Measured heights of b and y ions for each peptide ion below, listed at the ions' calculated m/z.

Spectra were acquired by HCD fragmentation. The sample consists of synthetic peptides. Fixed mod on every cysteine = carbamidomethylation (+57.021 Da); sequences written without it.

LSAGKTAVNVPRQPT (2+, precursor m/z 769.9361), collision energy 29
201.123|7 [b2]
217.118|12 [y2]
272.160|3 [b3]
329.182|10 [b4]
345.177|2 [y3]
457.277|24 [b5]
501.278|5 [y4]
558.325|22 [b6]
597.851|4 [b12++]
598.331|100 [y5]
605.849|14 [y11++]
629.362|15 [b7]
634.359|18 [y12++]
661.881|17 [b13++]
669.878|25 [y13++]
697.399|19 [y6]
710.407|6 [b14++]
713.394|21 [y14++]
728.430|17 [b8]
811.442|52 [y7]
842.473|6 [b9]
910.510|36 [y8]
941.541|20 [b10]
981.548|44 [y9]
1038.594|2 [b11]
1082.595|78 [y10]
1194.695|3 [b12]
1210.690|4 [y11]
1267.712|7 [y12]
1322.754|3 [b13]
1338.749|3 [y13]

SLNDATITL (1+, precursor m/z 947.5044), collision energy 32
201.123|71 [b2]
233.150|40 [y2]
315.166|40 [b3]
430.193|100 [b4]
501.230|47 [b5]
602.278|38 [b6]

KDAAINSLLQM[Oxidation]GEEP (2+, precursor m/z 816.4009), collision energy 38
116.071|100 [y1]
244.129|37 [b2]
315.166|42 [b3]
350.685|3 [b7++]
386.203|26 [b4]
407.227|4 [b8++]
499.287|35 [b5]
601.316|7 [b11++]
613.330|16 [b6]
700.362|18 [b7]
813.446|40 [b8]
926.531|22 [b9]
1054.589|11 [b10]

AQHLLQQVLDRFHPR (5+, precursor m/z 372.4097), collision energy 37
136.589|6 [y2++]
175.119|56 [y1]
200.103|2 [b2]
205.119|1 [y3++]
272.172|100 [y2]
278.653|1 [y4++]
314.175|2 [y7+++]
337.162|52 [b3]
356.704|71 [y5++]
409.231|20 [y3]
410.227|4 [b7++]
414.217|42 [y6++]
450.246|19 [b4]
470.759|86 [y7++]
520.293|32 [y8++]
556.299|28 [y4]
563.330|8 [b5]
584.323|6 [y9++]
691.389|2 [b6]
712.400|1 [y5]

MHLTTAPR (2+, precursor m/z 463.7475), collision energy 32
175.119|3 [y1]
269.107|82 [b2]
272.172|4 [y2]
343.209|3 [y3]
382.191|18 [b3]
398.227|39 [y7++]
444.257|11 [y4]
545.304|61 [y5]
658.388|100 [y6]
795.447|10 [y7]

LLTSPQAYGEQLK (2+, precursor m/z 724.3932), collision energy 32
147.113|11 [y1]
227.175|75 [b2]
260.197|7 [y2]
328.223|18 [b3]
388.255|9 [y3]
415.255|3 [b4]
468.743|2 [y8++]
517.269|99 [y9++]
560.785|9 [y10++]
574.320|36 [y5]
737.383|35 [y6]
808.420|47 [y7]
936.479|13 [y8]
1033.531|100 [y9]
1120.563|28 [y10]
1221.611|45 [y11]
1334.695|2 [y12]

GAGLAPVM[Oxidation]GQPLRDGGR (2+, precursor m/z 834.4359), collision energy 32
175.119|18 [y1]
186.087|9 [b3]
289.162|100 [y3]
299.171|18 [b4]
370.208|18 [b5]
404.189|9 [y4]
649.835|9 [y12++]
770.427|9 [y7]
1379.710|18 [b14]

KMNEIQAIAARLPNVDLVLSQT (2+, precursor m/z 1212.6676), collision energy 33
248.124|10 [y2]
260.143|3 [b2]
335.156|10 [y3]
374.186|5 [b3]
448.240|7 [y4]
503.228|17 [b4]
616.312|21 [b5]
670.379|6 [b12++]
744.371|15 [b6]
775.927|5 [b14++]
815.408|18 [b7]
825.461|11 [b15++]
882.975|86 [b16++]
928.492|20 [b8]
939.517|85 [b17++]
989.051|100 [b18++]
999.529|8 [b9]
1045.593|43 [b19++]
1089.109|23 [b20++]
1153.138|15 [b21++]
1226.667|11 [b11]
1339.751|13 [b12]
1354.769|5 [y12]
1425.806|6 [y13]
1496.843|9 [y14]
1609.927|4 [y15]

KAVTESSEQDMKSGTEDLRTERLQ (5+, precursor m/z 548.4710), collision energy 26
147.076|19 [y1]
200.139|3 [b2]
265.153|3 [b5++]
299.208|19 [b3]
308.669|3 [b6++]
400.255|22 [b4]
458.272|100 [y7++]
511.606|4 [y13+++]
515.786|7 [y8++]
527.247|12 [b15+++]
529.298|39 [b5]
555.286|30 [y14+++]
580.307|7 [y9++]
593.628|38 [y15+++]
616.330|16 [b6]
630.831|6 [y10++]
636.314|63 [y16+++]
659.341|10 [y11++]
679.329|49 [y17+++]
702.857|40 [y12++]
703.362|44 [b7]
708.339|77 [y18+++]
732.015|8 [b20+++]
737.350|61 [y19+++]
766.905|14 [y13++]
780.364|5 [y20+++]
832.405|11 [b8]
889.939|6 [y15++]

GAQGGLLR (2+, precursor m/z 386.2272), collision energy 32
129.066|26 [b2]
175.119|36 [y1]
257.124|3 [b3]
258.169|2 [y5++]
288.203|32 [y2]
314.146|1 [b4]
401.287|6 [y3]
458.309|22 [y4]
515.330|100 [y5]
643.389|27 [y6]

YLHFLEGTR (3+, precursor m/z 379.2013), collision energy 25
167.098|2 [y3++]
175.119|14 [y1]
276.167|8 [y2]
277.155|1 [b2]
281.145|2 [b4++]
288.161|1 [y5++]
333.188|100 [y3]
337.687|1 [b5++]
402.208|3 [b6++]
414.214|40 [b3]
430.225|47 [y7++]
430.719|24 [b7++]
462.231|71 [y4]
486.767|38 [y8++]
561.282|18 [b4]
575.315|17 [y5]
674.366|8 [b5]
722.383|31 [y6]

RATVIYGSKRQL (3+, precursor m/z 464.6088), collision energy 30
228.146|2 [b2]
272.682|3 [y4++]
316.198|8 [y5++]
329.193|11 [b3]
344.709|16 [y6++]
416.262|10 [y3]
426.240|39 [y7++]
428.262|96 [b4]
482.782|5 [y8++]
541.346|100 [b5]
544.357|10 [y4]
566.833|5 [b10++]
618.359|2 [y11++]
631.389|18 [y5]
688.410|77 [y6]
704.409|7 [b6]
761.430|6 [b7]
848.462|2 [b8]
851.473|56 [y7]
964.557|5 [y8]